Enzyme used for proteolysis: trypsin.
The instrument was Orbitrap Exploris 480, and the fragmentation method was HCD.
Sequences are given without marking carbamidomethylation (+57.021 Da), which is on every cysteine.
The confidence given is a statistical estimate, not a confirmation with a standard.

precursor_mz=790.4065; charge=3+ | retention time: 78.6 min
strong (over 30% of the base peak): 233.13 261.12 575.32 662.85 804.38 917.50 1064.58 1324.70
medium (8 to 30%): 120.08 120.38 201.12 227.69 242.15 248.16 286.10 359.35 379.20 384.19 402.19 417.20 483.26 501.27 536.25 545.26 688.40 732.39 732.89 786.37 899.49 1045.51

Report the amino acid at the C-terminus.
Lysine (K)

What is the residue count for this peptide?
Residue count: 21.

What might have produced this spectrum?
VTNSVSSELQPYFQTLPVMTK (confidence 99%)

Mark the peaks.
120.08: immonium F, 201.12: b2, 233.13: internal-PY-CO, 242.15: internal-LQ, 248.16: y2, 261.12: internal-PY, 379.20: y3, 384.19: b4-H2O, 402.19: b4, 417.20: internal-SSEL, 483.26: b5-H2O, 501.27: b5, 536.25: internal-QPYF, 575.32: y5, 662.85: y11 2+, 688.40: y6, 786.37: b8-H2O, 804.38: b8, 899.49: y8-H2O, 917.50: y8, 1045.51: b10, 1064.58: y9, 1324.70: y11